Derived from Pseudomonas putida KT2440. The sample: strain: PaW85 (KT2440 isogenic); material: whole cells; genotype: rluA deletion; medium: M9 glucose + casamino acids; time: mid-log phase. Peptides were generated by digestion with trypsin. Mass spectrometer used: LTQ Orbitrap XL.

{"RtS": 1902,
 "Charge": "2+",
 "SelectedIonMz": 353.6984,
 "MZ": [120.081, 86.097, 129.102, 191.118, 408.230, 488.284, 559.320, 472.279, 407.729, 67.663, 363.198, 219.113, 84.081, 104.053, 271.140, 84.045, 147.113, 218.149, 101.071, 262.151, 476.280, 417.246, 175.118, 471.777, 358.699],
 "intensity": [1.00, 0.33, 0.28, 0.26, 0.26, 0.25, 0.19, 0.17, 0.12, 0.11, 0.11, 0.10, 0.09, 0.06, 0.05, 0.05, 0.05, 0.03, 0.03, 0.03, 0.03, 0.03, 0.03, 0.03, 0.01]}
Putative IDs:
1) FAAAQAK, 99%
Precursor mass error: +1.8 ppm | Matched intensity: 65% | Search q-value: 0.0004 | Protein: Triosephosphate isomerase (tpiA, Q88DV4) | Species: Pseudomonas putida | Residues whose order the peaks leave open: A4-Q5
Fragment ions:
  120.081 imm. F
  129.102 y1-H2O
  191.118 a2
  488.284 y5
  559.320 y6
  219.113 b2
  84.081 imm. K-NH3
  271.140 int. AAQ
  84.045 imm. Q-NH3
  147.113 y1
  218.149 y2
  101.071 imm. Q
  417.246 y4